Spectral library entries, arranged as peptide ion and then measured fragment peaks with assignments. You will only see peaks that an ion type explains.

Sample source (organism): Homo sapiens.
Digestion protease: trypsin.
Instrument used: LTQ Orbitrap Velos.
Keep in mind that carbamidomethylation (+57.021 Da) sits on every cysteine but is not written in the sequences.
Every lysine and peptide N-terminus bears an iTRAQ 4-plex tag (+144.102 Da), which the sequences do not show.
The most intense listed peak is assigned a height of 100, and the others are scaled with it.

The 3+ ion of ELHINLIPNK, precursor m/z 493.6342
110.071 = 57 = imm(H)
145.107 = 38 = tag ion
200.138 = 7 = internal IN-CO
228.134 = 11 = internal IN
251.659 = 15 = y3²⁺
262.651 = 9 = b3²⁺
291.215 = 100 = y1
319.193 = 12 = b4²⁺
376.214 = 87 = b5²⁺
387.234 = 5 = b2
405.258 = 17 = y2
432.757 = 18 = b6²⁺
478.282 = 4 = internal LHIN
485.284 = 7 = y3-NH3
487.961 = 15 = prec-NH3³⁺
496.300 = 9 = a3
502.311 = 96 = y3
524.295 = 44 = b3
637.380 = 11 = b4
751.421 = 16 = b5
864.509 = 5 = b6
Assignment confidence: firm, 98%

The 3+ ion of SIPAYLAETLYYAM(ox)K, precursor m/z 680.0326
136.076 = 84 = imm(Y)
291.215 = 61 = y1
345.229 = 33 = b2
374.250 = 28 = y2-CH4SO
509.285 = 32 = y3
513.315 = 55 = b4
608.353 = 56 = y4-CH4SO
672.345 = 44 = y4
676.379 = 100 = b5
771.416 = 29 = y5-CH4SO
789.463 = 39 = b6
835.403 = 25 = y5
Assignment confidence: firm, 99%

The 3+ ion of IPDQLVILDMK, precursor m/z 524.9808
145.107 = 17 = tag ion
185.165 = 4 = internal LV-CO
199.181 = 9 = internal IL-CO
213.160 = 4 = internal LV
227.175 = 3 = internal IL
230.198 = 6 = a1
258.194 = 17 = b1
291.215 = 74 = y1
341.146 = 24 = internal PDQ
342.204 = 5 = internal ILD
422.256 = 100 = y2
454.230 = 14 = internal PDQL
470.273 = 26 = b3
537.282 = 55 = y3
553.299 = 7 = internal PDQLV
570.338 = 4 = a4
598.332 = 84 = b4
650.367 = 37 = y4
683.423 = 6 = a5
711.417 = 76 = b5
763.451 = 27 = y5
810.486 = 32 = b6
923.573 = 3 = b7
Assignment confidence: firm, 99%

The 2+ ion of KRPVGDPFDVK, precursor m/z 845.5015
112.086 = 2 = imm(R-NH3)
145.105 = 7 = tag ion
217.131 = 4 = internal PF-CO
245.126 = 2 = internal PF
274.188 = 2 = y1-NH3
291.213 = 82 = y1
360.153 = 12 = internal DPF
369.175 = 2 = internal PVGD
390.281 = 100 = y2
417.303 = 3 = b1
462.280 = 2 = b6-H2O²⁺
462.778 = 7 = b6-NH3²⁺
471.289 = 26 = b6²⁺
505.307 = 11 = y3
519.818 = 2 = b7²⁺
545.413 = 2 = a2
556.379 = 12 = b2-NH3
573.404 = 10 = b2
650.860 = 7 = b9²⁺
731.418 = 2 = y5-H2O
749.426 = 34 = y5
752.502 = 4 = b4-NH3
809.516 = 4 = b5-NH3
826.542 = 5 = b5
923.554 = 2 = b6-H2O
924.544 = 22 = b6-NH3
941.570 = 56 = b6
1300.716 = 10 = b9
Assignment confidence: firm, 99%

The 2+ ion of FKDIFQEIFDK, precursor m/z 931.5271
120.081 = 9 = imm(F)
145.108 = 26 = tag ion
258.110 = 3 = internal QE
276.136 = 7 = internal FQ
291.215 = 100 = y1
292.177 = 4 = b1
388.236 = 8 = y2-H2O
405.178 = 4 = internal FQE
406.243 = 16 = y2
534.307 = 7 = b6²⁺
535.301 = 8 = y3-H2O
536.376 = 3 = a2
553.311 = 17 = y3
554.305 = 5 = y3 isotope
564.375 = 7 = b2
598.835 = 3 = b7²⁺
666.391 = 7 = y4
679.403 = 60 = b3
764.492 = 6 = a4
792.491 = 11 = b4
795.435 = 4 = y5
911.550 = 2 = a5
939.556 = 7 = b5
Assignment confidence: firm, 99%